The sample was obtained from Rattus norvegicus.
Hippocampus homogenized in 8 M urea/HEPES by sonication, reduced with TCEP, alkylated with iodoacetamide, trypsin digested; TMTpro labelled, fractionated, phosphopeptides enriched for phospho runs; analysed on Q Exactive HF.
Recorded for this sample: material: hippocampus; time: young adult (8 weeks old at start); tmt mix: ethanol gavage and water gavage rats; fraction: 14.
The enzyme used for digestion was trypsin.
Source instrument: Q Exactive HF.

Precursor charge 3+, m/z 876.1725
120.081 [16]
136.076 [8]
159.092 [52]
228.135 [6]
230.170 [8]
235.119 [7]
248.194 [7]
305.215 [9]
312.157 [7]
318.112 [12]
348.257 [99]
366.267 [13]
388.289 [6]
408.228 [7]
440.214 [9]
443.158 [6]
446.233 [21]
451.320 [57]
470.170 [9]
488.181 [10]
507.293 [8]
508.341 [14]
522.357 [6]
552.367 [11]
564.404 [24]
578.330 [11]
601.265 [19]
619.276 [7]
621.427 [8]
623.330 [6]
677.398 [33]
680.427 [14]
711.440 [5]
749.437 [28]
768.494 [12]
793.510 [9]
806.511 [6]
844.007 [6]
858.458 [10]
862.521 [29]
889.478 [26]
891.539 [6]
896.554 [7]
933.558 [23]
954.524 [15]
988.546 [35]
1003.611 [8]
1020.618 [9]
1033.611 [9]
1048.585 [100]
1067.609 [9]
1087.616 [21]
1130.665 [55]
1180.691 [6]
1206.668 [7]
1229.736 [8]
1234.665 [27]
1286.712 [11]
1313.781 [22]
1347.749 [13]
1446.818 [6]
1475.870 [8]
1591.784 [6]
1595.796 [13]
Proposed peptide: [+304.2071]-TITELADWLVLIDQM[+15.9949]LK[+304.2071]
Estimated confidence: 0.99
Runners-up: none found
Elemental formula: C108[13C]14H202N22[15N]4O34S
Monoisotopic mass: 2625.4949 Da
Precursor mass error: +0.3 ppm
Share of listed intensity explained: 39%
Bond coverage: 12 of 16
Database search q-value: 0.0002
Protein: Utrophin (Utrn, G3V7L1)
Measured neutral mass: 2625.496 Da
Residues the ladder does not order: T1-E4, D13-Q14
Matched peaks:
y1+ 451.320
y2+ 564.404
y3+ 711.440
y5+ 954.524
y6+ 1067.609
y7+ 1180.691
b4+ 749.437
b5+ 862.521
b6+ 933.558
b7+ 1048.585
b8+ 1234.665
b9+ 1347.749
b10+ 1446.818
y6-CH4SO+ 1003.611
a8+ 1206.668
W immonium 159.092
cleaved tag 305.215